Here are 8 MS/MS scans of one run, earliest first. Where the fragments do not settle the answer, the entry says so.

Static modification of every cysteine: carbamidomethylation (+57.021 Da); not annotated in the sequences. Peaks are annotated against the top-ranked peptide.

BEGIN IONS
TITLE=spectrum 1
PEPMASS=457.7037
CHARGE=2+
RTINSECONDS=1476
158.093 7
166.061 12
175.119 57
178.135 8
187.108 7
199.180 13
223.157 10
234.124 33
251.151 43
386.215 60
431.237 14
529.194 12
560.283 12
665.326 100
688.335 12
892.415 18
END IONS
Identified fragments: no ion series assigned
Peptide candidates: unassigned

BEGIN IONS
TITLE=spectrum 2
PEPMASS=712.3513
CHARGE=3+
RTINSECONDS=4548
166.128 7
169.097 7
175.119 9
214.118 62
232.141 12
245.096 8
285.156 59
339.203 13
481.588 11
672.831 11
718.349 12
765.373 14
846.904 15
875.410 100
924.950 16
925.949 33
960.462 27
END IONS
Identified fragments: no ion series assigned
Peptide candidates: none found

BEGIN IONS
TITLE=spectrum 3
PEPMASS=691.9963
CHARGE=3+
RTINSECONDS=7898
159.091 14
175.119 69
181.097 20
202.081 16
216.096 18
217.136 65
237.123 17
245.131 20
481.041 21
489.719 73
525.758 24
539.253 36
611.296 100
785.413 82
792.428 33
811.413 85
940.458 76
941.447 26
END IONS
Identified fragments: no ion series assigned
Peptide candidates: none found

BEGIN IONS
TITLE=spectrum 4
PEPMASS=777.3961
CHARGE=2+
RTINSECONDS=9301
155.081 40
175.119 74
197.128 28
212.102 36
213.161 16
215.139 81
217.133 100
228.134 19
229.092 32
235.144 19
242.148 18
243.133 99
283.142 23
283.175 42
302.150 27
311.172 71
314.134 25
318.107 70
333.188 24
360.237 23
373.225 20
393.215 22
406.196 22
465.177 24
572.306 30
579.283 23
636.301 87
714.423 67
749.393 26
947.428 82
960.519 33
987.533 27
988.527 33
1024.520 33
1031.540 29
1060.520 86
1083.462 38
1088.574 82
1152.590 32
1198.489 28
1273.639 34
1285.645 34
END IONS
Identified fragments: no ion series assigned
Peptide candidates: none found

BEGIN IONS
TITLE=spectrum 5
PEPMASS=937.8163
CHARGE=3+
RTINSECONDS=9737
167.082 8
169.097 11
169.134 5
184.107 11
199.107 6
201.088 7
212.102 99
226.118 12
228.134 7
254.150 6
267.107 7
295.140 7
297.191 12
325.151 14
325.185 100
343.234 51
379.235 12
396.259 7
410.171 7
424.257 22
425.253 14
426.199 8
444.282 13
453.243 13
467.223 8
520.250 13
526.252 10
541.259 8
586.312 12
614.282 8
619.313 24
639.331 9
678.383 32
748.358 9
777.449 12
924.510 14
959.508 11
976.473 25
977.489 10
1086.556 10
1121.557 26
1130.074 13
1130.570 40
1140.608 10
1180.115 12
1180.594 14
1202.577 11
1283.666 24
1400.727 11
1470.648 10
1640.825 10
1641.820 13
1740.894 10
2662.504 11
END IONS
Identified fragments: no ion series assigned
Peptide candidates: unidentified

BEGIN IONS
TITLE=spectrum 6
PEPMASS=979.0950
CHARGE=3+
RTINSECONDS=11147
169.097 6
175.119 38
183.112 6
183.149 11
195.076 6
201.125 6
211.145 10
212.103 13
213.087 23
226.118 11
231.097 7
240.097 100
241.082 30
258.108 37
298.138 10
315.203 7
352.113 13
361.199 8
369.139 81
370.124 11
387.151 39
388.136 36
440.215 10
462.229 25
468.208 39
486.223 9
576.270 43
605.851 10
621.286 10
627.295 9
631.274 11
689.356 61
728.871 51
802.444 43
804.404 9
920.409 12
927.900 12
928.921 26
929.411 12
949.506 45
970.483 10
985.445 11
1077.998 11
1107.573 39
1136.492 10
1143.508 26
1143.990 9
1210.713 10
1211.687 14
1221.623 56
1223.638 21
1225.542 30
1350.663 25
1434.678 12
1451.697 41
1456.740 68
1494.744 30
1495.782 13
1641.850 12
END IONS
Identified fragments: no ion series assigned
Peptide candidates: unassigned

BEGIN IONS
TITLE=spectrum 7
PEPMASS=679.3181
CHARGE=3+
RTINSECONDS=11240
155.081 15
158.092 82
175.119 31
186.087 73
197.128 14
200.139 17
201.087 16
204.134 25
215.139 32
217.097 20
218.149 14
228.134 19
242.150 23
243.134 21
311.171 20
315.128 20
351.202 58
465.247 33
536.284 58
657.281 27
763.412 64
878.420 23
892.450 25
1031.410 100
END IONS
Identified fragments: no ion series assigned
Peptide candidates: unidentified

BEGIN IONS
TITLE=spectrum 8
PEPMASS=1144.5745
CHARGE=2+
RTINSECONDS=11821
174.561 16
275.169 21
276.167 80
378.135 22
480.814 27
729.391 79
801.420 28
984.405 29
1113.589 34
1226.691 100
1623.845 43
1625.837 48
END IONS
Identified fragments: y2+ +TR = 276.167, y7+ = 729.391, y15+ = 1623.845
Peptide candidates:
* GEFVMTPDLDDILLPGALDTR 0.60

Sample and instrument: The sample comes from Pseudomonas aeruginosa PAO1. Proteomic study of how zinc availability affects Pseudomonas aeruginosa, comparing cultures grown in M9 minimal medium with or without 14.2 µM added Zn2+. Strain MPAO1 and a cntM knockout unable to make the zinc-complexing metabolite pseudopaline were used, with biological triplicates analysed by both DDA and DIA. Recorded for this sample: material: cells; medium: M9 minimal medium; time: 16 h (mid-log phase). Enzymatic digestion was performed using trypsin. Mass spectrometer: Q Exactive.